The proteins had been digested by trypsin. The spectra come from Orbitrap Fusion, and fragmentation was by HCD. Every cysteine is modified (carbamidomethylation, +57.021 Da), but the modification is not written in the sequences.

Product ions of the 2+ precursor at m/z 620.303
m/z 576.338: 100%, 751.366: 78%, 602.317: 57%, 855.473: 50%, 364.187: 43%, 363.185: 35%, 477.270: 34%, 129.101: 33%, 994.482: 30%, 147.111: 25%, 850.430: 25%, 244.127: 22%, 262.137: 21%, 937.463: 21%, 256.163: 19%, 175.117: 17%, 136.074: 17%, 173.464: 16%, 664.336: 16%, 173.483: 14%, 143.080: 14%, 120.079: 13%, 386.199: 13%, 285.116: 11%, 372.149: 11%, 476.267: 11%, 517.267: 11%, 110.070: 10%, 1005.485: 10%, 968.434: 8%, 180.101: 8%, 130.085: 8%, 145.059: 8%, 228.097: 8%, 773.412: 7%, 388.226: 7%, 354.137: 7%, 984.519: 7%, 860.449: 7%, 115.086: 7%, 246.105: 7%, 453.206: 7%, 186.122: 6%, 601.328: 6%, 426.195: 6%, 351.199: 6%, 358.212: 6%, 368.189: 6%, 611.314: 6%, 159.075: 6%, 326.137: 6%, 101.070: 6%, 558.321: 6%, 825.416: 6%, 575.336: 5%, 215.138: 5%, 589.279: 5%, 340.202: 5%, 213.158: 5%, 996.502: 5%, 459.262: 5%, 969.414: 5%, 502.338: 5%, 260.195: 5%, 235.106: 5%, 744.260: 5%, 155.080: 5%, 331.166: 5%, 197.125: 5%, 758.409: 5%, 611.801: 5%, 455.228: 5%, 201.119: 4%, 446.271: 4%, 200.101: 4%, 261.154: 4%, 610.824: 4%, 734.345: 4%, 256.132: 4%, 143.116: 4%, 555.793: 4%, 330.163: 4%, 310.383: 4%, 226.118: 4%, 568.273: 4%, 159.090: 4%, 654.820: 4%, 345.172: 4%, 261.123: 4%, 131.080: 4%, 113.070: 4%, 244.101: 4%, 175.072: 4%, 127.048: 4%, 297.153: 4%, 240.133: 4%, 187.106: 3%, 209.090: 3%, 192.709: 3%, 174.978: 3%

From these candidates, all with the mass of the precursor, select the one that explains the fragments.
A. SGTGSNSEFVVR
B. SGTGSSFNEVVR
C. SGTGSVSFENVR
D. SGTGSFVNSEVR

The answer is C.

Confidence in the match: 99%
Fragment ions: 175.117 is y1, 388.226 is y3, 517.267 is y4, 664.336 is y5, 751.366 is y6, 850.430 is y7, 937.463 is y8, 994.482 is y9, 145.059 is b2, 246.105 is b3, 734.345 is y6-NH3, 127.048 is b2-H2O, 228.097 is b3-H2O, 285.116 is b4-H2O, 372.149 is b5-H2O, 226.118 is internal-GSV-H2O, 244.127 is internal-GSV, 345.172 is internal-TGSV, 120.079 is immonium F